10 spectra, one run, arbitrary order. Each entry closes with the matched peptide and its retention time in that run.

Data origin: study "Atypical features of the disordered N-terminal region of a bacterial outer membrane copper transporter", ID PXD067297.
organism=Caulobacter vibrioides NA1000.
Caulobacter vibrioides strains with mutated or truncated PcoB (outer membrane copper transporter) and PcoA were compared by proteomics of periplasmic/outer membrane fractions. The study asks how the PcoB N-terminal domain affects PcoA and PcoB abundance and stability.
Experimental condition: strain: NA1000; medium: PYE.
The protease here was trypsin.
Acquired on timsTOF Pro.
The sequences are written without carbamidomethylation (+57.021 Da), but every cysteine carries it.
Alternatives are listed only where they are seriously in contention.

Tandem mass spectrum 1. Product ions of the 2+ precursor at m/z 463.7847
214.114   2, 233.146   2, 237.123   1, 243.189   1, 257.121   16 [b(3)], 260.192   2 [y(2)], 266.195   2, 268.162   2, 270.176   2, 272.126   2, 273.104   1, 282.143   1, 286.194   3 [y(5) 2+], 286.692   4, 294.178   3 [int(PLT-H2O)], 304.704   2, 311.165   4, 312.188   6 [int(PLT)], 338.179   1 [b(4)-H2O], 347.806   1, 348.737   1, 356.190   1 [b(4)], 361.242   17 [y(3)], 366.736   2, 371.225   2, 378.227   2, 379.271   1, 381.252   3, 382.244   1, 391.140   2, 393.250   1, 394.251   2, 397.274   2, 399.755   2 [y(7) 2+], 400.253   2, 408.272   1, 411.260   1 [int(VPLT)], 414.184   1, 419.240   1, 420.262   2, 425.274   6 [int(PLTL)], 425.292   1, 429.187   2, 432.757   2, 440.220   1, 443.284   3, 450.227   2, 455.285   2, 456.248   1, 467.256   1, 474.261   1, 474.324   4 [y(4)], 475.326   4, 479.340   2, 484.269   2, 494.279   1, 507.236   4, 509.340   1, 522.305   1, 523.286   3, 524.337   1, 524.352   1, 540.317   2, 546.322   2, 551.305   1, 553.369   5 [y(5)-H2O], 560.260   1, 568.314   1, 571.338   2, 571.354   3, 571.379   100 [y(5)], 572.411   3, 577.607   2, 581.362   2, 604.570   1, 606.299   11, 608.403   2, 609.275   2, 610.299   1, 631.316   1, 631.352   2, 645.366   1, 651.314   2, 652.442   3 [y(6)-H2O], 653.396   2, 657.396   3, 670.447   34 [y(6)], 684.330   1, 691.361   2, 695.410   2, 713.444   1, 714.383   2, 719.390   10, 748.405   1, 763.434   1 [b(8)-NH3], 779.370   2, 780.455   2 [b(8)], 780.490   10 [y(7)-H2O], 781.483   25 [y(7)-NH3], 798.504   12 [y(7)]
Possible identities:
  GAQVPLTLK 0.99
Eluted at 28.9 min

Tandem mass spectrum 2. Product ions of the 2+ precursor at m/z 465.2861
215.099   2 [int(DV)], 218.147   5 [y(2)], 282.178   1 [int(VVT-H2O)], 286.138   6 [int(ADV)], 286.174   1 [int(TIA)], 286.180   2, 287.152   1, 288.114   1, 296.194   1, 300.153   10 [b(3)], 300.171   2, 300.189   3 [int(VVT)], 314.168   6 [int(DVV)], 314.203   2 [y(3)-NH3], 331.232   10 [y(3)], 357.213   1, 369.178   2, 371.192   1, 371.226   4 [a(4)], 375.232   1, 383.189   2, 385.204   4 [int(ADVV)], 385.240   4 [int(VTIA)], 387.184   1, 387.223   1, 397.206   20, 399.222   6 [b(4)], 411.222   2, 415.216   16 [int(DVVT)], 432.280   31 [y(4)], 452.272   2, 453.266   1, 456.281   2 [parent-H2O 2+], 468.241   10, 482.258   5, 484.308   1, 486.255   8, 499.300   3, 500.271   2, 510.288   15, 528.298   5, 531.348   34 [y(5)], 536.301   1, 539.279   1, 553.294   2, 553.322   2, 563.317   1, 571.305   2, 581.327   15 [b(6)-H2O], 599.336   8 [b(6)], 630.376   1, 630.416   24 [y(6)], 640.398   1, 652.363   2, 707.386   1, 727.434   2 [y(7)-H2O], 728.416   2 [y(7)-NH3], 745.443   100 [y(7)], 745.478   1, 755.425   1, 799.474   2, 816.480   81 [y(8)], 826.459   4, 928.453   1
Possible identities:
  LADVVTIAK 0.99
Eluted at 28.3 min

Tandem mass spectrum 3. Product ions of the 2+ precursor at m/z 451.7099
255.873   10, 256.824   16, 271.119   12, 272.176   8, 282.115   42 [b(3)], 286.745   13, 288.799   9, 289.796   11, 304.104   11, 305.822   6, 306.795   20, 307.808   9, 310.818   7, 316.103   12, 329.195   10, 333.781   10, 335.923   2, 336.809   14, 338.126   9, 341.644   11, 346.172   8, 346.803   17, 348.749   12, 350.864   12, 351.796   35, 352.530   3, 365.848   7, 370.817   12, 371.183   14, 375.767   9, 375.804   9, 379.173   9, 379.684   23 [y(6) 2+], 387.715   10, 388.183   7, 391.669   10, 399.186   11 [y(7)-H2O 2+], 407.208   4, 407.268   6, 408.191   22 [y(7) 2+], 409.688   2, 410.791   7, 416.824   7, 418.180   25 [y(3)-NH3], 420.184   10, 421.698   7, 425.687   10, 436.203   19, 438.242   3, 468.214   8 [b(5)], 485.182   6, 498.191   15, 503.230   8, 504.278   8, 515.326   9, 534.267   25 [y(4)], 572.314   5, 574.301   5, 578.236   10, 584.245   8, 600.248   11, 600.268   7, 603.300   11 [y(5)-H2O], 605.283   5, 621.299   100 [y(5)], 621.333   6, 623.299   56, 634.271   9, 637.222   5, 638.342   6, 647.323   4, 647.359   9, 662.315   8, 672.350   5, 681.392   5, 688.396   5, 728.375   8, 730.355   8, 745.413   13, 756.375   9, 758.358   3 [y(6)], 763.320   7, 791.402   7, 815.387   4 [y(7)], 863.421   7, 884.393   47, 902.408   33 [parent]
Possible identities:
  SGHSVMER 0.95
Eluted at 13.0 min

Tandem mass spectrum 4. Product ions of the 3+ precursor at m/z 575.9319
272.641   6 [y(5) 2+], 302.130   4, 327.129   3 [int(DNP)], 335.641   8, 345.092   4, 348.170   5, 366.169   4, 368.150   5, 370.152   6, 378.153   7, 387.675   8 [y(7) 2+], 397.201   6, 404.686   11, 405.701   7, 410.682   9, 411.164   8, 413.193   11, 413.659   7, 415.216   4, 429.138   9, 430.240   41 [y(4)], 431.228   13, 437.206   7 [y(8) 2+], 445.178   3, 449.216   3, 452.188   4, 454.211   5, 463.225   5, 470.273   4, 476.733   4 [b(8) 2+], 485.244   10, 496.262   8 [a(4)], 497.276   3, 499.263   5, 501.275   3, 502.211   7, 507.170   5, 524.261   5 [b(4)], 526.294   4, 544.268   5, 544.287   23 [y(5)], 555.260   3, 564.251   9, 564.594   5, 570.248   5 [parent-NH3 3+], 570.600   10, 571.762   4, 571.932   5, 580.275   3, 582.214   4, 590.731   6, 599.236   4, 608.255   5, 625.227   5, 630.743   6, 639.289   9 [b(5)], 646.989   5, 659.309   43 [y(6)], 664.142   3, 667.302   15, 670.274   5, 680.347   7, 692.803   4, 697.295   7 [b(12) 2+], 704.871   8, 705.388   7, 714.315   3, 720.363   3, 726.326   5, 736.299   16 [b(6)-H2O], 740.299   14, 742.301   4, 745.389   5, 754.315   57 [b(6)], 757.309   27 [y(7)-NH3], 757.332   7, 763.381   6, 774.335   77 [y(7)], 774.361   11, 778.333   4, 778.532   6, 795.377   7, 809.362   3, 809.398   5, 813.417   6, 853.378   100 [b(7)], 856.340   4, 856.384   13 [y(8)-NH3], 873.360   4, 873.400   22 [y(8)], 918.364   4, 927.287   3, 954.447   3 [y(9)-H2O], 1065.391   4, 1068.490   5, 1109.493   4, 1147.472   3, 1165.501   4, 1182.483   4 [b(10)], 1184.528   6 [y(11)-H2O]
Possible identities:
  WSHLDDVVDDNPASR 0.99
Eluted at 27.2 min

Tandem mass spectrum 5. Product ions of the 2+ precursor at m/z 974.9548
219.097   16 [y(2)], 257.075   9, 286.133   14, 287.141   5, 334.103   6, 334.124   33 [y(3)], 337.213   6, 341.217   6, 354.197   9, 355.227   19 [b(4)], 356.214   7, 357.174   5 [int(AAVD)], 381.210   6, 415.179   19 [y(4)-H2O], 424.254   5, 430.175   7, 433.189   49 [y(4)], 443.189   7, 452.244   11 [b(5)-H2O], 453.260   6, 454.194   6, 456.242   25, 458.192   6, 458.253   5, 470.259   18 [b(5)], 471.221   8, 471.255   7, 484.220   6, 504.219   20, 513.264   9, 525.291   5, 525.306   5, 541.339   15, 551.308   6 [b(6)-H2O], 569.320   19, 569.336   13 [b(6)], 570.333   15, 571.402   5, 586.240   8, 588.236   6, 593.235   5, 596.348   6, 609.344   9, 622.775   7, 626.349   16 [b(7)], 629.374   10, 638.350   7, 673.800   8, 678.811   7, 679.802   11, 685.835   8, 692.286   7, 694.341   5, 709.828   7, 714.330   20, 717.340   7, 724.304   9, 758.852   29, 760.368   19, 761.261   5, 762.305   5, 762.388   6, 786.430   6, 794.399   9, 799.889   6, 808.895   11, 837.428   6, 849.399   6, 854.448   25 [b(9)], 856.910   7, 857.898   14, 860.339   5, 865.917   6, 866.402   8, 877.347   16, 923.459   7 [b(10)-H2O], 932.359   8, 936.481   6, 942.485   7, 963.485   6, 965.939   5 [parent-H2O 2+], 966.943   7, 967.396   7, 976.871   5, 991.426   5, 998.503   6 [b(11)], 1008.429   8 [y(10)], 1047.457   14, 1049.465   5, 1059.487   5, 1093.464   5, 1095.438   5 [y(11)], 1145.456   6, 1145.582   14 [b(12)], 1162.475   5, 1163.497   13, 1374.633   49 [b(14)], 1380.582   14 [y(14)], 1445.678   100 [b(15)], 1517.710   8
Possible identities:
  ALGLDVGPMSGFDNAAVDAE 0.99
Eluted at 52.9 min

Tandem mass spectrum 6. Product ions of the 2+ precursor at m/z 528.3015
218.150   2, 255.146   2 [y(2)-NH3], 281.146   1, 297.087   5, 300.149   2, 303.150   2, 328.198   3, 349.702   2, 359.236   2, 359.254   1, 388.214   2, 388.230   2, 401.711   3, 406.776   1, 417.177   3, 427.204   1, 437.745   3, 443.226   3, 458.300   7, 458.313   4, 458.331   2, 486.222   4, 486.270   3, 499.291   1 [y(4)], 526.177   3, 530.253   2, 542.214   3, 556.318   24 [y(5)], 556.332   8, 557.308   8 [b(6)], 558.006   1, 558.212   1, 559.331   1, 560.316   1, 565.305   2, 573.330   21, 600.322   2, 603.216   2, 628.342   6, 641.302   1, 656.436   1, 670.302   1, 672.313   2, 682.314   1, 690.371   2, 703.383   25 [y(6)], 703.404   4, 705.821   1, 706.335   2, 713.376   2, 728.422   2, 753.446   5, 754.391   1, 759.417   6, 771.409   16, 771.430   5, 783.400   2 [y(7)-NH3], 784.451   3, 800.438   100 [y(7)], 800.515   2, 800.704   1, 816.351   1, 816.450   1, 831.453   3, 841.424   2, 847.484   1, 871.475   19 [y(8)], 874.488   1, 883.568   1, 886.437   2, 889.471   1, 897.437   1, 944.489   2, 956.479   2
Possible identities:
  ALAPFGLNPR 0.99
Eluted at 37.3 min

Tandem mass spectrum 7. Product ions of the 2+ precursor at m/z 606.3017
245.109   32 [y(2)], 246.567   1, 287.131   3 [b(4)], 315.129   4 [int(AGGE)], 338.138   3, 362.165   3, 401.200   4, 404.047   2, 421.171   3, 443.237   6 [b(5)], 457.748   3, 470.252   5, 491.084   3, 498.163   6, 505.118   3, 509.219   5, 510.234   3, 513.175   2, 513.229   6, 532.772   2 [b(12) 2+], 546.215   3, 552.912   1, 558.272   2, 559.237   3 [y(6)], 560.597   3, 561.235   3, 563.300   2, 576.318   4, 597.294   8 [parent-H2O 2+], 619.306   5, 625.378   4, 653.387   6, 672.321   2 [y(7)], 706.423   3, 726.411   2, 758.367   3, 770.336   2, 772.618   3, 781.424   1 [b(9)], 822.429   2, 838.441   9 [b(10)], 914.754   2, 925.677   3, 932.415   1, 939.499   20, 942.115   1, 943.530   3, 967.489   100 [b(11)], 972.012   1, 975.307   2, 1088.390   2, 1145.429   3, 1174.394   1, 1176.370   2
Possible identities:
  AGGTRPLAGGEPE 0.99
Eluted at 18.5 min

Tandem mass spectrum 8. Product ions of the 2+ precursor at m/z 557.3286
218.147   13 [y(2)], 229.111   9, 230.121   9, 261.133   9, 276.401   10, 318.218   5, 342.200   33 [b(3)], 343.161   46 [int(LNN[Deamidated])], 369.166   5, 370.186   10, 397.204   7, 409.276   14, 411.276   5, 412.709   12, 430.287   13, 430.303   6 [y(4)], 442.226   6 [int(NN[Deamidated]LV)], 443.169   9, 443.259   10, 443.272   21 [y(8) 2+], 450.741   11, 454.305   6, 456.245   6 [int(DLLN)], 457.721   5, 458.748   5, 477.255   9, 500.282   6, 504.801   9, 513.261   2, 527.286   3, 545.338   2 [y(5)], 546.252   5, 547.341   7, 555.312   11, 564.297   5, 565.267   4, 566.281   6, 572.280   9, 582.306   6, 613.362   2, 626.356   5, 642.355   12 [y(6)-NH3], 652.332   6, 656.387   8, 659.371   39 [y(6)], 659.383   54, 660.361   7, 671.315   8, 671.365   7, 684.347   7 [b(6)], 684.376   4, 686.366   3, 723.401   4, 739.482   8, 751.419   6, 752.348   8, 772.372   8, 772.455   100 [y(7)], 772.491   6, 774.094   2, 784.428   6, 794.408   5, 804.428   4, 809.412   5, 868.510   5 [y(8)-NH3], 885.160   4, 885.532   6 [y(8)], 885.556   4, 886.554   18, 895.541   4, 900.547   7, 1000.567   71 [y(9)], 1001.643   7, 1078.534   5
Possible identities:
  LDLLNN[Deamidated]LVAK 0.85
  LDLLN[Deamidated]NLVAK 0.15
The site of the modification is ambiguous.
Eluted at 48.4 min

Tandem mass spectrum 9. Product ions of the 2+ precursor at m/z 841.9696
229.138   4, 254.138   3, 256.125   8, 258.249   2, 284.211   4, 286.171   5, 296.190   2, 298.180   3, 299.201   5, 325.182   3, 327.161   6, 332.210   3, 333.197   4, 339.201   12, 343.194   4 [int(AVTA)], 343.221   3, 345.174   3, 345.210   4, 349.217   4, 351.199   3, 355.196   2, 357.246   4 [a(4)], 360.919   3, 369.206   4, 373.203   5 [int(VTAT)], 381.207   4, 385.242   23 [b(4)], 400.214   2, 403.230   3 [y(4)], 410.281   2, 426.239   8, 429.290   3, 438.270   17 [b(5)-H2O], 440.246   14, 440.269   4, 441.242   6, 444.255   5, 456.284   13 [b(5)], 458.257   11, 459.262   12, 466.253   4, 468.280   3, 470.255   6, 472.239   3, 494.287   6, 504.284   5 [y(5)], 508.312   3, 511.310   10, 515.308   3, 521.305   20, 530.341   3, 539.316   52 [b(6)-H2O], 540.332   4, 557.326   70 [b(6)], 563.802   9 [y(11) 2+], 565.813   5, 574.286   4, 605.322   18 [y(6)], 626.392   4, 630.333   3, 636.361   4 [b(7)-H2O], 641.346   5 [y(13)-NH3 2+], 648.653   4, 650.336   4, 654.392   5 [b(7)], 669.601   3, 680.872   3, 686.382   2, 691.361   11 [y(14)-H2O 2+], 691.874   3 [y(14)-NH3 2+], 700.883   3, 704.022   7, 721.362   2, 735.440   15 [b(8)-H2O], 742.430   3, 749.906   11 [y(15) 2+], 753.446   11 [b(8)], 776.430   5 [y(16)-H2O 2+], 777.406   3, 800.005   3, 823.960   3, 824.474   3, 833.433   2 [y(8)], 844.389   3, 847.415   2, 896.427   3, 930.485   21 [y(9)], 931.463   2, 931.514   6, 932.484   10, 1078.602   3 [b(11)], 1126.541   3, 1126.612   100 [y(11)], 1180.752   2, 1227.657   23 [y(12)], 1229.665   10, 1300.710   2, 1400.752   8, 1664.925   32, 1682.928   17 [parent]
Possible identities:
  IAVTATPVPLDTTNAAK 0.99
Eluted at 34.0 min

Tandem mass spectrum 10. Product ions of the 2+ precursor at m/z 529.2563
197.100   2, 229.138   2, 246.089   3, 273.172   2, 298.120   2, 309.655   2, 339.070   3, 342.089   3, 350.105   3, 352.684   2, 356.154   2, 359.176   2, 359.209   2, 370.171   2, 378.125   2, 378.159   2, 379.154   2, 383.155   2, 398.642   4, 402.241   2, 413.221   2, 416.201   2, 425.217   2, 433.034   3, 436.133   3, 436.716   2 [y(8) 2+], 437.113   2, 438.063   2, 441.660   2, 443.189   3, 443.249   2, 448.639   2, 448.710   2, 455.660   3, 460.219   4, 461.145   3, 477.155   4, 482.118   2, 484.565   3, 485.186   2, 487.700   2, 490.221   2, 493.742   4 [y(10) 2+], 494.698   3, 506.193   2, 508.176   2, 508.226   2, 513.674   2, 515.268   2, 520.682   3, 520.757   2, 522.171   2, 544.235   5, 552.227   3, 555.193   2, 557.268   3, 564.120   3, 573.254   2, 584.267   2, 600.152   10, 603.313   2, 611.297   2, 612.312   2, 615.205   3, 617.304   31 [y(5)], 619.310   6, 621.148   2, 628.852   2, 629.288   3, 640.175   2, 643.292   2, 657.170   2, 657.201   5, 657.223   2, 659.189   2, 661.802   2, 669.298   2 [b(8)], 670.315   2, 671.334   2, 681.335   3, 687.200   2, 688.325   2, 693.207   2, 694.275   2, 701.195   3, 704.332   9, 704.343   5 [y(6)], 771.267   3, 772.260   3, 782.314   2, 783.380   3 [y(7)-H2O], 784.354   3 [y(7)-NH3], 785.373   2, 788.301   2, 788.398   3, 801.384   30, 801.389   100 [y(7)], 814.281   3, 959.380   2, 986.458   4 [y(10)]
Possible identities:
  AGGAPSPMVDR 0.99
Eluted at 19.6 min